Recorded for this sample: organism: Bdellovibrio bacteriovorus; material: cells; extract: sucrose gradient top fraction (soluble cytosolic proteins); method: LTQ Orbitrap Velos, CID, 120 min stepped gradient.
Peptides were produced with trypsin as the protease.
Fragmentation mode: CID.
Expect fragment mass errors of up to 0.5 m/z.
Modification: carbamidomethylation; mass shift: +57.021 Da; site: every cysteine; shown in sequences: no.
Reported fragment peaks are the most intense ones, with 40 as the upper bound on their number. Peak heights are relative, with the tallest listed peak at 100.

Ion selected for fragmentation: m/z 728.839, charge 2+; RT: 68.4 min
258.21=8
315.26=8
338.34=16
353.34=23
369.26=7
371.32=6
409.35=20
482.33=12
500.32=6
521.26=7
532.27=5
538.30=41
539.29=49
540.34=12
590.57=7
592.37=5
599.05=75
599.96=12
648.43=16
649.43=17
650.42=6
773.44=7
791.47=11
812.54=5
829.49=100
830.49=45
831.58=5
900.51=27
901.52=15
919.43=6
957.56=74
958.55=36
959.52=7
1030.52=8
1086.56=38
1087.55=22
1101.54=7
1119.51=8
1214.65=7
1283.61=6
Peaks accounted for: 338.34 -> y2, 353.34 -> b3-H2O, 371.32 -> b3, 409.35 -> y3, 482.33 -> b4-H2O, 500.32 -> b4, 521.26 -> y4-NH3, 538.30 -> y4, 539.29 -> b5-H2O, 599.05 -> y10-H2O(2+), 648.43 -> y5-H2O, 649.43 -> y5-NH3, 650.42 -> y5-NH3 isotope, 773.44 -> b7-H2O, 791.47 -> b7, 812.54 -> y6-NH3, 829.49 -> y6, 830.49 -> y6 isotope, 900.51 -> y7, 919.43 -> b8, 957.56 -> y8, 958.55 -> y8 isotope, 1030.52 -> b9-H2O, 1086.56 -> y9, 1087.55 -> y9 isotope, 1101.54 -> b10-H2O, 1119.51 -> b10, 1214.65 -> y10
Peptide candidates:
  EIQEGAYQEAYR	99%
Modified residues: none
Elemental formula: C63H93N17O23
Matched intensity: 88%
Backbone bonds with an ion: 9 of 11
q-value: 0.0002
Stretches of unproven order: E1-I2, Y11-R12